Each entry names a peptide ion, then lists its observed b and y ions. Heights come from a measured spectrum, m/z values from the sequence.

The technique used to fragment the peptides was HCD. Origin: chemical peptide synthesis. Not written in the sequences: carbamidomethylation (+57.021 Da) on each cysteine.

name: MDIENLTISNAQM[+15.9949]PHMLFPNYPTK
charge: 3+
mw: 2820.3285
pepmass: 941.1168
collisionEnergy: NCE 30
productMz: [147.113,247.075,248.160,345.213,360.159,489.201,508.277,603.244,622.320,624.316,716.328,719.372,746.360,810.389,817.376,866.441,902.929,946.445,979.525,1002.987,1053.511,1110.565,1247.624,1344.677,1345.651,1491.712]
rel_int: [22,80,14,100,45,19,29,19,5,14,27,95,7,4,6,37,6,41,19,18,27,34,13,61,56,6]
ann: ["y1","b2","y2","y3","b3","b4","y4","b5","y5","y10²⁺","b6","y6","y12²⁺","y13²⁺","b7","y7","y15²⁺","y16²⁺","y8","y17²⁺","y18²⁺","y9","y10","y11","y23²⁺","y12"]

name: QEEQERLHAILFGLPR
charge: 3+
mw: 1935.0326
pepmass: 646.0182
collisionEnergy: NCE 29
productMz: [175.119,258.108,272.172,442.277,525.752,561.270,589.346,617.812,674.354,702.430,711.422,775.452,815.514,839.973,886.551,904.494,913.437,1050.496]
rel_int: [23,10,11,54,21,60,100,53,19,95,13,29,58,53,45,23,17,14]
ann: ["y1","b2","y2","y4","b8²⁺","b9²⁺","y5","b10²⁺","b11²⁺","y6","y12²⁺","y13²⁺","y7","y14²⁺","y8","y15²⁺","b7","b8"]

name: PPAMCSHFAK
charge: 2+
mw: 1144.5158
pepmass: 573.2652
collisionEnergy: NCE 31
productMz: [147.113,218.150,365.218,391.160,464.694,476.212,500.212,524.739,781.312,880.380,928.380,951.418,1048.470]
rel_int: [28,23,11,31,29,5,17,100,25,8,17,26,53]
ann: ["y1","y2","y3","b7²⁺","b8²⁺","y8²⁺","b9²⁺","y9²⁺","b7","y7","b8","y8","y9"]

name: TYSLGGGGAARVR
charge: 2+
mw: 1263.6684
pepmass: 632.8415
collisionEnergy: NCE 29
productMz: [175.119,265.118,274.187,315.196,343.706,352.150,372.217,400.728,430.288,457.270,465.234,500.786,522.256,582.318,629.384,686.406,743.427,800.449,913.533,991.496,1000.565,1090.564]
rel_int: [70,68,12,2,3,62,7,15,3,30,3,100,3,30,5,9,16,48,12,7,20,20]
ann: ["y1","b2","y2","y6²⁺","y7²⁺","b3","y8²⁺","y9²⁺","y3","y10²⁺","b4","y11²⁺","b5","y12²⁺","y6","y7","y8","y9","y10","b11","y11","b12"]

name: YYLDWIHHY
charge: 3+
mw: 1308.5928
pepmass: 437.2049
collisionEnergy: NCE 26
productMz: [182.081,228.603,285.145,319.140,327.134,378.185,435.698,440.218,456.199,492.240,555.245,564.767,569.283,573.772,741.324,755.362,870.389,983.473]
rel_int: [8,2,2,25,16,21,27,2,41,100,5,4,25,70,3,34,72,9]
ann: ["y1","y3²⁺","y4²⁺","y2","b2","y5²⁺","y6²⁺","b3","y3","y7²⁺","b4","b8²⁺","y4","y8²⁺","b5","y5","y6","y7"]

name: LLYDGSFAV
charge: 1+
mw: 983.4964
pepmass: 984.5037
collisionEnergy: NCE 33
productMz: [118.086,189.123,227.175,336.192,390.239,423.224,480.245,505.266,562.287,649.319,758.336,796.388,867.425]
rel_int: [2,15,100,15,12,6,1,20,6,13,6,5,3]
ann: ["y1","y2","b2","y3","b3","y4","y5","b4","b5","b6","y7","b7","b8"]

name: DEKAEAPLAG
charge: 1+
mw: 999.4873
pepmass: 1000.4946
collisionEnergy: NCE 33
productMz: [147.076,245.077,260.160,357.213,373.172,428.250,444.209,573.251,628.330,644.289,741.341,756.425,854.425,885.468,925.463]
rel_int: [1,8,4,57,15,25,67,56,2,100,7,7,15,3,15]
ann: ["y2","b2","y3","y4","b3","y5","b4","b5","y7","b6","b7","y8","b8","y9","b9"]

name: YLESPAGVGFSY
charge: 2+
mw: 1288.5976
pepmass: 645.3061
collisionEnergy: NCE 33
productMz: [182.081,269.113,277.155,406.197,416.182,473.203,493.229,629.293,661.319,700.330,718.341,797.383,817.409,874.430,884.415,1021.499]
rel_int: [71,100,26,8,3,4,9,4,3,4,14,13,12,15,3,5]
ann: ["y1","y2","b2","b3","y3","y4","b4","y6","b6","y7","b7","y8","b8","b9","y9","b10"]

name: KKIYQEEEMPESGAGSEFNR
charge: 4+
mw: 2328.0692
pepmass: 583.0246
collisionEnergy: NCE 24
productMz: [129.102,175.119,289.162,326.656,355.167,390.685,419.196,436.230,460.248,462.712,469.227,498.238,517.245,524.769,540.924,559.931,565.273,575.760,590.289,638.816,652.305,703.337,709.326,746.853,775.364,780.363,810.882,837.385,839.393,882.909,924.417,1179.571]
rel_int: [15,9,10,11,13,9,6,49,6,9,9,4,5,14,5,4,40,9,77,14,29,42,100,11,82,17,34,15,23,6,12,10]
ann: ["b2²⁺","y1","y2","y5²⁺","y6²⁺","y7²⁺","y8²⁺","y3","b7²⁺","y9²⁺","b11³⁺","b12³⁺","b13³⁺","b8²⁺","b14³⁺","b15³⁺","y4","y11²⁺","b9²⁺","b10²⁺","y5","b11²⁺","y6","b12²⁺","b13²⁺","y7","b14²⁺","y8","b15²⁺","b16²⁺","y9","b9"]

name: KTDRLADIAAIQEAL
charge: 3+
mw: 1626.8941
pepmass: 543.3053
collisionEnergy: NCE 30
productMz: [132.102,173.092,203.139,332.182,343.203,345.177,400.717,457.259,460.240,492.777,501.278,528.296,584.838,614.362,648.867,685.399,699.883,713.388,748.907,800.426,913.510,943.509,984.547,1055.584,1168.668]
rel_int: [29,2,21,2,1,1,3,4,1,19,1,100,45,1,28,2,1,19,3,4,3,1,4,14,7]
ann: ["y1","b3²⁺","y2","y3","b6²⁺","b3","b7²⁺","b8²⁺","y4","b9²⁺","b4","b10²⁺","b11²⁺","b5","b12²⁺","b6","y13²⁺","b13²⁺","b14²⁺","b7","b8","y9","b9","b10","b11"]